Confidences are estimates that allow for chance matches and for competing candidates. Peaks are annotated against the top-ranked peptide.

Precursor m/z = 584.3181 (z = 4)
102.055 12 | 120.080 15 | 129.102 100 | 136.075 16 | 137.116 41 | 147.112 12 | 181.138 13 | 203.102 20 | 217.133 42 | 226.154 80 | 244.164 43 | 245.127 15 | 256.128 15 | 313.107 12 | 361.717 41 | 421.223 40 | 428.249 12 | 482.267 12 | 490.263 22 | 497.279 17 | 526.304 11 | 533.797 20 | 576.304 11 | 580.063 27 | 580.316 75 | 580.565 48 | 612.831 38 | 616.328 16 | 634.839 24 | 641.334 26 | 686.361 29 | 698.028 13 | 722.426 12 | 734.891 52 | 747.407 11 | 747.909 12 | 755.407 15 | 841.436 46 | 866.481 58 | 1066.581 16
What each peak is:
147.112  y1
244.164  y2
428.249  y4
616.328  y6
841.436  y8
421.223  y8^2+
1066.581  y10
533.797  y10^2+
612.831  y12^2+
686.361  y13^2+
734.891  y14^2+
490.263  y14^3+
497.279  b5
641.334  b7
866.481  b9
482.267  b10^2+
634.839  b13^2+
747.407  b15^2+
129.102  y1-18
226.154  y2-18
580.063  precursor-17^4+
217.133  internal PF-28
245.127  internal PF
256.128  internal SAP
120.080  immonium F
747.909  b15^2+ isotope
Candidate sequences:
1. SGPVRSGPKPFSAPKPQTSPSPK: firm
Mods: none
Formula: C104H168N30O31
Theoretical neutral mass: 2333.2492 Da
Mass error: -2.5 ppm
Intensity explained: 70%
Source protein: Adenylyl cyclase-associated protein 1 (CAP1, Q01518)
Residues: 290-312
Organism: Homo sapiens
Measured neutral mass: 2333.243 Da

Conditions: Taxonomy: Homo sapiens. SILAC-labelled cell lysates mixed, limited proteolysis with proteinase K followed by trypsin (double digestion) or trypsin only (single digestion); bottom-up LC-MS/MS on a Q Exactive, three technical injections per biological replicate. Sample conditions: material: cell lysate; method: SILAC, Q Exactive; silac pair: MCF-10A vs MCF-7. The spectra were recorded with HCD fragmentation.